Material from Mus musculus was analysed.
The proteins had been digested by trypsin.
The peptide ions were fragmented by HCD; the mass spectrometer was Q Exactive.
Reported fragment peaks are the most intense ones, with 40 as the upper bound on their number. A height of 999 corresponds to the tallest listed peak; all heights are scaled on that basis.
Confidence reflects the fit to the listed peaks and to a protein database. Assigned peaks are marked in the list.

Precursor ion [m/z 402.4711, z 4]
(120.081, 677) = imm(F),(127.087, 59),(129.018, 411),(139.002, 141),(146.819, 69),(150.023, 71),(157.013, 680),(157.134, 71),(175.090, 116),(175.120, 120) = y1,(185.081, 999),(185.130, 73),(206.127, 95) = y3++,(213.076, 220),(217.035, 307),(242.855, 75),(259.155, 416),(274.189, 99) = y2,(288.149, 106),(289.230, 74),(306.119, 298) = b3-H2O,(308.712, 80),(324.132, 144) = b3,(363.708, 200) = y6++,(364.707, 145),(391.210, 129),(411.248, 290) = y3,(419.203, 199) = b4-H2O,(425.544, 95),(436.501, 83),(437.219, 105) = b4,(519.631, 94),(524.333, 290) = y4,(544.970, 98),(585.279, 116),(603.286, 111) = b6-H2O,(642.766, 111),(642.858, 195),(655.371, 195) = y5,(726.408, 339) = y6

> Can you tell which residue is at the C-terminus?
R (arginine).

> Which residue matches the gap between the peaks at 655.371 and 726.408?
The step is 71.037; alanine (A) has residue mass 71.037 and matches it.

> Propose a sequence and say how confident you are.
#1 EGHLPSFLAMIHVR - 0.99

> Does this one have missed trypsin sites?
Zero.

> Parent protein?
Asc-type amino acid transporter 1 (Slc7a10, P63115), residues 353 to 366.

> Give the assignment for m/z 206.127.
The ion observed at m/z 206.127 is y3++. It represents the last 3 residues (HVR), charge 2+.

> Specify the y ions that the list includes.
y1, y2, y3, y4, y5 and y6.